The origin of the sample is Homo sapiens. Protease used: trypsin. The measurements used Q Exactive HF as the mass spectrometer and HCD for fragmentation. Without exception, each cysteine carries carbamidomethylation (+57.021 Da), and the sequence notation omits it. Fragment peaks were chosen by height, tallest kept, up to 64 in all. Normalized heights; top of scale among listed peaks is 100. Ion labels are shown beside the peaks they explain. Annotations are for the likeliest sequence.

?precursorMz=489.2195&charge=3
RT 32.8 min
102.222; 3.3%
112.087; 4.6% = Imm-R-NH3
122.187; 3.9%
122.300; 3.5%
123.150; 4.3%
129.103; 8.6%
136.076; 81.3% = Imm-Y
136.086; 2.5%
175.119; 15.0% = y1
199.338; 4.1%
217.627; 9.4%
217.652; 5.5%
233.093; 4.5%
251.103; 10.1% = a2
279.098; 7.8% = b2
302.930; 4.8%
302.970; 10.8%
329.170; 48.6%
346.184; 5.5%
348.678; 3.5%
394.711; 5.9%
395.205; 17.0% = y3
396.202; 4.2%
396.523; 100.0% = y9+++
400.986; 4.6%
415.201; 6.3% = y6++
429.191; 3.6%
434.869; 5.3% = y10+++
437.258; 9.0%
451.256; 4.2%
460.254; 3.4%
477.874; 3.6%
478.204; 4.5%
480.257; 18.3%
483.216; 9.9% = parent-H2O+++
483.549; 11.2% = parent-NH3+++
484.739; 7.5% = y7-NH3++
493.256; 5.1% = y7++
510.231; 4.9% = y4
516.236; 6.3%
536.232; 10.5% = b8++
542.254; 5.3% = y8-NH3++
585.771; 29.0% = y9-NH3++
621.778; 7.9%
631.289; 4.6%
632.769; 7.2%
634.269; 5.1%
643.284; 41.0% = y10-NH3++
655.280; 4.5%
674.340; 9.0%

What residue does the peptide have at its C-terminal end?
Arginine [R].

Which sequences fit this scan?
YDSDRYRDGYR
Conf.: confident